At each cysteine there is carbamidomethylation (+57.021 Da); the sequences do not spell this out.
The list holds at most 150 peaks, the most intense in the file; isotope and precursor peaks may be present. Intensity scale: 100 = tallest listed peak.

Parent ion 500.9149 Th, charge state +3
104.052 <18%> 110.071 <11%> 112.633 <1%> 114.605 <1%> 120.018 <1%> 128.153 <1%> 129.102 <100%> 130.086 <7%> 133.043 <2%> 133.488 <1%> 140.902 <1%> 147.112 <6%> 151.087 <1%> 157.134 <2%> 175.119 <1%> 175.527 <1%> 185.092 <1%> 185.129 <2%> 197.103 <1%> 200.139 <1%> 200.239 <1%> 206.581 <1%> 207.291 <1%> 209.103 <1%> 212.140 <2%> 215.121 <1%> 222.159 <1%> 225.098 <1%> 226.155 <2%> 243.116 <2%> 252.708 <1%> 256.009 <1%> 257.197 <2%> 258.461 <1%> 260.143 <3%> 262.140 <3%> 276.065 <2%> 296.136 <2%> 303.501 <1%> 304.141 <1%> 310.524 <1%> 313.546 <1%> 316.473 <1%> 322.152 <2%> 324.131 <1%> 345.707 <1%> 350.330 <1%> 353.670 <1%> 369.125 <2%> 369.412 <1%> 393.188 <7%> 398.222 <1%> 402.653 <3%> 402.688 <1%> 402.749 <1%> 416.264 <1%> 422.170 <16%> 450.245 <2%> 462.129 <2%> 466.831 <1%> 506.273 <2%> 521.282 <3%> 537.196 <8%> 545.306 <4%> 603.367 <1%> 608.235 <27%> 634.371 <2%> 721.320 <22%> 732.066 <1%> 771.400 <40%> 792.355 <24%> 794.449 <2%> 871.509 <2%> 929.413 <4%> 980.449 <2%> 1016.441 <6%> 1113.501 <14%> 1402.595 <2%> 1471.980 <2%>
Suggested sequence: MKKPSHAIADCDK
P(correct): 99%
Modified residues: only the fixed ones
Chemical formula: C62H105N19O20S2
Calculated mass: 1499.7225 Da
Error: +0.3 ppm
Intensity explained: 75%
Measured neutral mass: 1499.723 Da
Peak annotations:
- 104.052: imm M
- 110.071: imm H
- 129.102: y1-H2O
- 130.086: y1-NH3
- 133.043: imm C(cam)
- 147.112: y1
- 157.134: internal AI-CO
- 185.092: internal PS
- 185.129: internal AI
- 197.103: internal SH-CO
- 209.103: internal HA
- 225.098: internal SH
- 226.155: internal KP
- 243.116: b2-NH3
- 257.197: internal KK
- 260.143: b2
- 262.140: y2
- 276.065: internal DC
- 296.136: internal SHA
- 304.141: internal PSH-H2O
- 322.152: internal PSH
- 393.188: internal PSHA
- 422.170: y3
- 450.245: internal KPSH
- 462.129: internal ADCD
- 506.273: internal PSHAI
- 537.196: y4
- 608.235: y5
- 721.320: y6
- 792.355: y7
- 929.413: y8
- 1016.441: y9
- 1113.501: y10

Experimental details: Biological source: Schistosoma mansoni. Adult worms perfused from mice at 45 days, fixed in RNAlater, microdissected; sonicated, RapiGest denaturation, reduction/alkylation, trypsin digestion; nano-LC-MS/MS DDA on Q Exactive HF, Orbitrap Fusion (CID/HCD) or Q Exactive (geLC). Protein digestion was performed with trypsin.